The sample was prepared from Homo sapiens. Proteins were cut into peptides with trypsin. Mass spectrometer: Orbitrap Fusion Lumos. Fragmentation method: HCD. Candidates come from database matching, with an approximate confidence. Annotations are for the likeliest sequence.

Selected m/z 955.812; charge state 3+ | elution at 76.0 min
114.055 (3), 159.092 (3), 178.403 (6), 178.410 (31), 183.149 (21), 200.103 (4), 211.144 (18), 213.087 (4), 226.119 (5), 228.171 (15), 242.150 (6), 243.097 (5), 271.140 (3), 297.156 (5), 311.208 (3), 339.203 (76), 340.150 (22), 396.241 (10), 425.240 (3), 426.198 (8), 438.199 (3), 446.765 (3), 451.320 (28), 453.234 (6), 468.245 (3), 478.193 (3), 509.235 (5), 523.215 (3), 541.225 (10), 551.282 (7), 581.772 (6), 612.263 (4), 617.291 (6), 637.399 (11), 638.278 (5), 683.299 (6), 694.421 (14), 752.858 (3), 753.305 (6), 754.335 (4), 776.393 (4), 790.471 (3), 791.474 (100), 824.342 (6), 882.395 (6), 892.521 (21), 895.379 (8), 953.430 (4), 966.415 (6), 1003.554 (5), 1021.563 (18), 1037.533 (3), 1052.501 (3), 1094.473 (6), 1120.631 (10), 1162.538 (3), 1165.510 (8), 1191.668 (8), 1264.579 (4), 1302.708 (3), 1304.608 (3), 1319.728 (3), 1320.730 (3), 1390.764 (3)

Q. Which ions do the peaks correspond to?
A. [(451.320, "y1"), (637.399, "y2"), (694.421, "y3"), (791.474, "y4"), (396.241, "y4^2+"), (892.521, "y5"), (446.765, "y5^2+"), (1021.563, "y6"), (1120.631, "y7"), (1191.668, "y8"), (1319.728, "y9"), (1390.764, "y10"), (114.055, "b1"), (243.097, "b2"), (340.150, "b3"), (453.234, "b4"), (339.203, "y3-NH3^2+"), (1003.554, "y6-H2O"), (1302.708, "y9-NH3"), (425.240, "a4"), (183.149, "internal-PL-CO"), (200.103, "internal-AQ"), (211.144, "internal-PL"), (213.087, "internal-PD"), (226.119, "internal-QP"), (242.150, "internal-LQ"), (271.140, "internal-AAQ"), (297.156, "internal-PGAA"), (426.198, "internal-PGAAE"), (438.199, "internal-QPDP"), (468.245, "internal-EPLQ"), (509.235, "internal-PDPGAA"), (541.225, "internal-PGAAED"), (551.282, "internal-PLQPD"), (159.092, "W immonium"), (1320.730, "y9 M+1")]

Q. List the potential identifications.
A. (ac)-AEPLQPDPGAAEDAAAQAVETPGWK(tmtpro)
Estimated confidence: very strong

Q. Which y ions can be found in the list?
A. y1, y2, y3, y4, y5, y6, y7, y8, y9 and y10.

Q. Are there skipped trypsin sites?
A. No missed cleavages.

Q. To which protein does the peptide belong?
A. Heme-binding protein 2 (HEBP2, Q9Y5Z4), residues 2 to 26.

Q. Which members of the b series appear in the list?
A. b1, b2, b3 and b4.